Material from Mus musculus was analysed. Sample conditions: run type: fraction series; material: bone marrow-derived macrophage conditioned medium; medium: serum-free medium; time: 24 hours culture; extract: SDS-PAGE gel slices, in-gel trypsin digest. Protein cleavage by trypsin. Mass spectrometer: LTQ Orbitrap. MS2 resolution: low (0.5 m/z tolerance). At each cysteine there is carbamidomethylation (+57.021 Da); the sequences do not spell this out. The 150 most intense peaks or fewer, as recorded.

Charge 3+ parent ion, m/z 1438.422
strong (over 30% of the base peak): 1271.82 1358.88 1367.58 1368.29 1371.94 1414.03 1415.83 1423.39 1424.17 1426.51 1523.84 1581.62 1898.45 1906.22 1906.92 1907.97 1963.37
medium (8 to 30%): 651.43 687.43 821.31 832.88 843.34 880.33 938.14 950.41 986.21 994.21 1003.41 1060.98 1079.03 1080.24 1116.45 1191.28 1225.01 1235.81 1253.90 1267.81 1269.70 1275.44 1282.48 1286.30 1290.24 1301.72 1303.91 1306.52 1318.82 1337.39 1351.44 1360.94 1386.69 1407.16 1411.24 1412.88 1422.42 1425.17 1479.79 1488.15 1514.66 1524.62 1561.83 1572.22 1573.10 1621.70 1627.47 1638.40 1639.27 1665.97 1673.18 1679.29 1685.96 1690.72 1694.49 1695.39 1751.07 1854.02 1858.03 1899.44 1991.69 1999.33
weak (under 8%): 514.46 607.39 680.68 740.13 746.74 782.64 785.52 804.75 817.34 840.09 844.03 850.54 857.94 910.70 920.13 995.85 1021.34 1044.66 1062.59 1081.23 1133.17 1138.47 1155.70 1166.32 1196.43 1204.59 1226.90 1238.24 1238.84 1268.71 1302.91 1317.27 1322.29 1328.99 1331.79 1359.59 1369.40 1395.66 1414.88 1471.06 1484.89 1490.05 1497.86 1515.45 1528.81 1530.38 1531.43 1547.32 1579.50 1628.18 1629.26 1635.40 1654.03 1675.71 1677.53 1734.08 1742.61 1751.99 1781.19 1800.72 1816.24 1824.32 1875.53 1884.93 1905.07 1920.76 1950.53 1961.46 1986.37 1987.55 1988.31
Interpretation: ISTSLPVLDLIDAIQPGSINYDLLKTEN[Deamidated]LDDEEKLNNAK
Reliability: low
Could also be: ISTSLPVLDLIDAIQPGSIN[Deamidated]YDLLKTENLDDEEKLNNAK - very low; ISTSLPVLDLIDAIQ[Deamidated]PGSINYDLLKTENLDDEEKLNNAK - very low
These differ only in where the modification sits.
Precursor neutral mass: 4312.244 Da
Interpreted peaks (top candidate):
y6	687.43
y16²⁺	938.14
y24²⁺	1367.58
y26²⁺	1488.15
y27²⁺	1523.84
y28²⁺	1581.62
y30²⁺	1694.49
y33²⁺	1858.03
y34²⁺	1906.22
y34³⁺	1271.82
y35²⁺	1963.37
y37³⁺	1371.94
b12	1267.81
b17	1734.08
b30²⁺	1627.47
b36²⁺	1991.69
y12-NH3	1386.69
y24-H2O²⁺	1358.88
y13-H2O or y27-H2O²⁺	1514.66
b12 isotope	1268.71